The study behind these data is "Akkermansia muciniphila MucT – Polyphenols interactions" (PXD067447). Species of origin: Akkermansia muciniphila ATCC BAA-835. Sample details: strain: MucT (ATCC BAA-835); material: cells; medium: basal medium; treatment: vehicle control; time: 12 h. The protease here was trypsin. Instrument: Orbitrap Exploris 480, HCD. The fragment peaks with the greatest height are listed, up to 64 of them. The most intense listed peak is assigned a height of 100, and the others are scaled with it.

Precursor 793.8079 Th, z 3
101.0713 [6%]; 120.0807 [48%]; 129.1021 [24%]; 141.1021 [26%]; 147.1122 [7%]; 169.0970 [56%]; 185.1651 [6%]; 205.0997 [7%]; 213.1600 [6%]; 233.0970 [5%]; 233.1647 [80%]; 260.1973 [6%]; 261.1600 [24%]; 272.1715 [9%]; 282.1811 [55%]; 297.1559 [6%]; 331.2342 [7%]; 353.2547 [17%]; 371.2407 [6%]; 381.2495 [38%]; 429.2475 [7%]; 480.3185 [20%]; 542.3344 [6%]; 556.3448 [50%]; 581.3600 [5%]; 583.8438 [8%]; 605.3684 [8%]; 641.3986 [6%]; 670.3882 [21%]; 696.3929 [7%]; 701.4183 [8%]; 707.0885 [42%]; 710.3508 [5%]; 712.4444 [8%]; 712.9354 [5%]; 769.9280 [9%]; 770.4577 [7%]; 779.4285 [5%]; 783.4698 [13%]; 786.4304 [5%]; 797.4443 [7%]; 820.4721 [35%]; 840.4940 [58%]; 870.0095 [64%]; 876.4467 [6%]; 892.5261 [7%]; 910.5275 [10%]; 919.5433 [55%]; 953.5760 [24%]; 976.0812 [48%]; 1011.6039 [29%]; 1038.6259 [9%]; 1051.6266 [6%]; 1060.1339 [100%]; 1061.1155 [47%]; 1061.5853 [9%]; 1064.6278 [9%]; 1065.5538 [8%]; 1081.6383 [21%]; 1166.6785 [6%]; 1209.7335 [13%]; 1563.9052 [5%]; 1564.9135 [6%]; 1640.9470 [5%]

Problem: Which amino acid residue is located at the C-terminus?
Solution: Lysine, symbol K.

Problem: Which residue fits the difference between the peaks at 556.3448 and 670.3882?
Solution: gap=114.0434; residue=asparagine (N); residue mass=114.0429

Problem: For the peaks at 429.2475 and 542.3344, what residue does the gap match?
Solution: The peaks are 113.0869 apart, matching leucine or isoleucine (L/I) with residue mass 113.0841.

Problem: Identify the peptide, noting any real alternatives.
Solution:
#1 FLPALVVTDTLKQLGLNPGAALK (almost certain)

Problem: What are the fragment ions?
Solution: 147.1122 is y1; 260.1973 is y2; 331.2342 is y3; 556.3448 is y6; 670.3882 is y7; 783.4698 is y8; 840.4940 is y9; 953.5760 is y10; 1081.6383 is y11; 1209.7335 is y12; 605.3684 is y12²⁺; 712.4444 is y14²⁺; 820.4721 is y16²⁺; 870.0095 is y17²⁺; 919.5433 is y18²⁺; 976.0812 is y19²⁺; 1011.6039 is y20²⁺; 1060.1339 is y21²⁺; 707.0885 is y21³⁺; 261.1600 is b2; 429.2475 is b4; 542.3344 is b5; 641.3986 is b6; 770.4577 is b14²⁺; 129.1021 is y1-H2O; 910.5275 is y18-H2O²⁺; 1051.6266 is y21-NH3²⁺; 233.1647 is a2; 141.1021 is internal-PA-CO; 169.0970 is internal-PA; 185.1651 is internal-LV-CO; 213.1600 is internal-LV; 282.1811 is internal-LPA; 297.1559 is internal-PGAA; 381.2495 is internal-PALV; 480.3185 is internal-PALVV; 101.0713 is Q immonium; 120.0807 is F immonium